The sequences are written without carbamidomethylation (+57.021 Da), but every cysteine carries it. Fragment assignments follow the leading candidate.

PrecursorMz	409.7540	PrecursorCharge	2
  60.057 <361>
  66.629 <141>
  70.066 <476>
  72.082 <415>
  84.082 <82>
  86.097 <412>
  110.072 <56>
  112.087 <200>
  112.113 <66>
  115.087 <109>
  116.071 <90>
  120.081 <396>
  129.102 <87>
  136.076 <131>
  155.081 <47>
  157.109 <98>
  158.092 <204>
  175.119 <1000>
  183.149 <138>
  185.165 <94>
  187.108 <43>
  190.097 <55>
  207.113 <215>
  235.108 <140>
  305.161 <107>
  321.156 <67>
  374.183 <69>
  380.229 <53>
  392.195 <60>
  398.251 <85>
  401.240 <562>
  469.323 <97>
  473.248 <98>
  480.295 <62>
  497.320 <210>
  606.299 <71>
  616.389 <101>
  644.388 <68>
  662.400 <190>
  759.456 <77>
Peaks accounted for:
  175.12 y1
  662.40 y6
  398.25 b4
  497.32 b5
  644.39 b6
  157.11 y1-H2O
  158.09 y1-NH3
  305.16 y2-NH3
  480.30 b5-NH3
  469.32 a5
  616.39 a6
  401.24 precursor-NH3²⁺
  72.08 immonium V
  86.10 immonium L/I
  112.09 immonium R-NH3
  120.08 immonium F
Peptide: RGAIVFR
Probability: 0.99
Modifications: none; Monoisotopic mass: 817.4923 Da; Precursor mass error: +1.5 ppm; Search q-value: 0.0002; Protein's organism: Myxococcus xanthus; Observed mass: 817.493 Da; Residues the ladder does not order: G2-I4

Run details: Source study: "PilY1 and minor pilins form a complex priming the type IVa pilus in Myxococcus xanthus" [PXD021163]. The analysed material came from Myxococcus xanthus DK 1622. The sample: strain: DK1622 derivative. Protein cleavage by trypsin. Tandem mass spectra were obtained on Q Exactive.